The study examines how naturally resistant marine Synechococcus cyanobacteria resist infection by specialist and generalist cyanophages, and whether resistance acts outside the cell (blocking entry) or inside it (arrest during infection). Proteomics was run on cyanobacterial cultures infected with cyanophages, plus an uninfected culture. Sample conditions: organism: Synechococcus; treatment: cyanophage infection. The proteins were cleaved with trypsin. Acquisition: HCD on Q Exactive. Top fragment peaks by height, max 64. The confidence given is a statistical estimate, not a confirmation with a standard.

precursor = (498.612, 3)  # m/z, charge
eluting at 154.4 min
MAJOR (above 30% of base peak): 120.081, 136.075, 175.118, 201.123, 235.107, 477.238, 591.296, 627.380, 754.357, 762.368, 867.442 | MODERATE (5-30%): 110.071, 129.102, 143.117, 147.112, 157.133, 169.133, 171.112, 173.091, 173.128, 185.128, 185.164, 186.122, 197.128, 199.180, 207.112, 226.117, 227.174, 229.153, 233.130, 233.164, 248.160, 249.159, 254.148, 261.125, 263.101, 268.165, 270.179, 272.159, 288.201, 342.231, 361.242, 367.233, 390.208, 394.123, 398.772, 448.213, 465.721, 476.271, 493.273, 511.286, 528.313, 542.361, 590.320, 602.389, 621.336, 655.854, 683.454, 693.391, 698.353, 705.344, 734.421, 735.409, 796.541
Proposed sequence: GK(+57.02)ATLVIYDDLTK (0.45) or (+57.02)-GKATLVIYDDLTK (0.15)
Too few site-determining ions to place the modification firmly.
Precursor neutral mass: 1492.814 Da
Interpreted peaks, taking the likeliest candidate: [(129.102, "y1-H2O"), (136.075, "immonium Y"), (147.112, "y1"), (226.117, "b2-NH3"), (248.160, "y2"), (361.242, "y3"), (394.123, "int. YDD"), (476.271, "y4"), (511.286, "b5-NH3"), (528.313, "b5"), (591.296, "y5"), (627.380, "b6"), (754.357, "y6"), (867.442, "y7")]